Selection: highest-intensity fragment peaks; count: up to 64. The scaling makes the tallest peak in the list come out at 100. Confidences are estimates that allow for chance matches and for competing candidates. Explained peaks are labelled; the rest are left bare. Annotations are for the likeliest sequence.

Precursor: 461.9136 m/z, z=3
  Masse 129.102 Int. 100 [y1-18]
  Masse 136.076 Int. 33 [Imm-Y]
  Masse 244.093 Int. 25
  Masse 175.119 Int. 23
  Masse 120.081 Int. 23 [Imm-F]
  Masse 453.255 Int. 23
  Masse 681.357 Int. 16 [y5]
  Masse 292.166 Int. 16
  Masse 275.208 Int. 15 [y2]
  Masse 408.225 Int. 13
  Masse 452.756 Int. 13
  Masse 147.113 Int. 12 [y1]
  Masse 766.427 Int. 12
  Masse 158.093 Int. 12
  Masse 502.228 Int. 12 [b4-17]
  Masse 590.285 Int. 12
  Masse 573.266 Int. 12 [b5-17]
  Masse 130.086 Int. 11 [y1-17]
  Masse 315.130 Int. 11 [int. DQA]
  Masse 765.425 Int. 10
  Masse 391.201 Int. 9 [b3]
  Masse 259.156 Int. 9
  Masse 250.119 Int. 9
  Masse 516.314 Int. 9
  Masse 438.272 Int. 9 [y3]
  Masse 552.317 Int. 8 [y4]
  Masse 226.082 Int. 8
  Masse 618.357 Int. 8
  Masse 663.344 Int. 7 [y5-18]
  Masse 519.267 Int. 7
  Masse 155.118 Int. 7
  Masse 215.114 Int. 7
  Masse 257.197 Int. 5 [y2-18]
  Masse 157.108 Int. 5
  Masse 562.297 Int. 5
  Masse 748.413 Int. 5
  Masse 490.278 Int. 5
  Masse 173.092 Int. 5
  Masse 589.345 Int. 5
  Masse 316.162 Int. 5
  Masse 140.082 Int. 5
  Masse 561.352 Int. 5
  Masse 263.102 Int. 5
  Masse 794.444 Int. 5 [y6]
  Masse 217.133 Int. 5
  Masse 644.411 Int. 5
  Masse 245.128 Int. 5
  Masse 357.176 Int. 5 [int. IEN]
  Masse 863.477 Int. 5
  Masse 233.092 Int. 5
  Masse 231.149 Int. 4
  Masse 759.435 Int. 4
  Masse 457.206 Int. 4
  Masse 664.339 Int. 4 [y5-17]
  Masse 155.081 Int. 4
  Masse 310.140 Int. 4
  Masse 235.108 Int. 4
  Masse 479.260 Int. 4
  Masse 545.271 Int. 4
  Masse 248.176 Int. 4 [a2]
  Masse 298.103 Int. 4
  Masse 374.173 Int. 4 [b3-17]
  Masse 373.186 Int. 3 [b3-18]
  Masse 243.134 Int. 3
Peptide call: KFDQAIENYKK
Assignment confidence: 0.99
PTMs: none; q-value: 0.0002; From protein: TPR domain protein (TDE_1127, Q73NM5); Residues: 456-466; Taxon: Treponema denticola

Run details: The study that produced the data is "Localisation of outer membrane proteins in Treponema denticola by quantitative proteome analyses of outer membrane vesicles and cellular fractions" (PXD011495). The sample is from Treponema denticola ATCC 35405. Conditions of this sample: strain: ATCC 35405. For digestion, trypsin was used. Mass spectrometer used: Q Exactive.